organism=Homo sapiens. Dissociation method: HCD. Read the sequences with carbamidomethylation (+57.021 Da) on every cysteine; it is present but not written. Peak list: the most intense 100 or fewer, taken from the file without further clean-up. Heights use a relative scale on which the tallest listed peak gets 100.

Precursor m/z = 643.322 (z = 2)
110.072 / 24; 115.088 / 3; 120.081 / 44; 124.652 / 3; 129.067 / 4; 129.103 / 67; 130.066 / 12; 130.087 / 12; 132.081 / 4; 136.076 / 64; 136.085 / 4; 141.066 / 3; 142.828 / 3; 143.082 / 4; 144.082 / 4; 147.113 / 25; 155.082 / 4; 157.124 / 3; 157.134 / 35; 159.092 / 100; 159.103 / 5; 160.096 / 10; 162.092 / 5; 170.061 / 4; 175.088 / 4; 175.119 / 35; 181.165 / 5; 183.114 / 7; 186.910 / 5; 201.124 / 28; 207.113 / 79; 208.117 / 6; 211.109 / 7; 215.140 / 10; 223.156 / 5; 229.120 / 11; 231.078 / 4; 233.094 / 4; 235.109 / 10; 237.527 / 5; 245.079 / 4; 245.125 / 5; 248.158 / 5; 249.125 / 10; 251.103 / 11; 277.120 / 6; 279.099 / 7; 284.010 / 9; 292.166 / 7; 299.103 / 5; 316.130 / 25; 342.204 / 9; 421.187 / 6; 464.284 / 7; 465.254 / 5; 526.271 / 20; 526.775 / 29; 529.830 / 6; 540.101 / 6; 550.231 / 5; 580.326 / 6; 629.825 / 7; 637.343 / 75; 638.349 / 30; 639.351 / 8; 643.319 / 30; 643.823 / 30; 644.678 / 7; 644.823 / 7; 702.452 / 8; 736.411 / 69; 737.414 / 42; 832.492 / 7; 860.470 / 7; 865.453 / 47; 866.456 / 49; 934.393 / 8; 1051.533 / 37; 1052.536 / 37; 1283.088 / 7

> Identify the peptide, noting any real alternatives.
{"SFWEVGNYKR": "high"}

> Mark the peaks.
m/z 120.08: immonium F
m/z 136.08: immonium Y
m/z 159.09: immonium W
m/z 160.10: immonium W 13C
m/z 175.12: y1
m/z 201.12: int EV-CO
m/z 207.11: a2
m/z 208.12: a2 13C
m/z 211.11: int EV-H2O
m/z 229.12: int EV
m/z 235.11: b2
m/z 292.17: int YK
m/z 316.13: int WE
m/z 421.19: b3
m/z 526.27: y8++
m/z 550.23: b4
m/z 580.33: y4
m/z 637.34: y5
m/z 638.35: y5 13C
m/z 639.35: y5 13C2
m/z 643.32: parent++
m/z 643.82: parent++ 13C
m/z 736.41: y6
m/z 737.41: y6 13C
m/z 865.45: y7
m/z 866.46: y7 13C
m/z 1051.53: y8
m/z 1052.54: y8 13C

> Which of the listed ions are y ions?
y1, y4, y5, y6, y7 and y8.

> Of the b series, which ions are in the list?
b2, b3 and b4.

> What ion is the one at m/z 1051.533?
The peak at m/z 1051.533 is y8: the last 8 residues (WEVGNYKR), charge 1+.